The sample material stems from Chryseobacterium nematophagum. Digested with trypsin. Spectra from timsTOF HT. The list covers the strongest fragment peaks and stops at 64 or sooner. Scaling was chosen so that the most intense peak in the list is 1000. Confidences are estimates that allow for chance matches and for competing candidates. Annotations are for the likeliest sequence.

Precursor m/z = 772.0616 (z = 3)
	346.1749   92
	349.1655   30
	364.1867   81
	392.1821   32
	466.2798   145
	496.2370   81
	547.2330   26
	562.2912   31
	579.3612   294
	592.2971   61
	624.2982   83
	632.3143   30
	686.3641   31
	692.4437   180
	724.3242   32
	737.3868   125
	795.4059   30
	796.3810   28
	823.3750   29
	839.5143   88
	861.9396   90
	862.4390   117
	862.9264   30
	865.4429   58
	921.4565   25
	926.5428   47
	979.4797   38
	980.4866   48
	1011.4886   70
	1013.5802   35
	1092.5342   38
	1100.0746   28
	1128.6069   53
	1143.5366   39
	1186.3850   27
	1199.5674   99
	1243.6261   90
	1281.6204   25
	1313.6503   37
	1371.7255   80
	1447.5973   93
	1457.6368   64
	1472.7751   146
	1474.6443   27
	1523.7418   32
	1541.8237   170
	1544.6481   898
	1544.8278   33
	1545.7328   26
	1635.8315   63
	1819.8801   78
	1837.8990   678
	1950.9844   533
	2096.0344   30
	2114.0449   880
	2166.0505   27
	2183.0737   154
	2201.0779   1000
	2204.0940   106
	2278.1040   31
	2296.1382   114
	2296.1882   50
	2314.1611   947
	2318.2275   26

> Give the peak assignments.
466.2798 y3
579.3612 y4
692.4437 y5
839.5143 y6
926.5428 y7
1013.5802 y8
1128.6069 y9
1243.6261 y10
1371.7255 y11
686.3641 y11^2+
1472.7751 y12
1635.8315 y13
861.9396 y14^2+
1837.8990 y15
1950.9844 y16
2114.0449 y17
2201.0779 y18
364.1867 b3
592.2971 b5
1819.8801 y15-18
2096.0344 y17-18
2183.0737 y18-18
1092.5342 y18-17^2+
346.1749 b3-18
1457.6368 b13-18
2314.1611 parent
392.1821 YLD internal
862.4390 y14^2+ M+1

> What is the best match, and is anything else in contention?
ISYLDSYTKDN(+0.98)SSFILYKR
Assignment confidence: 0.99
Could also be: n/a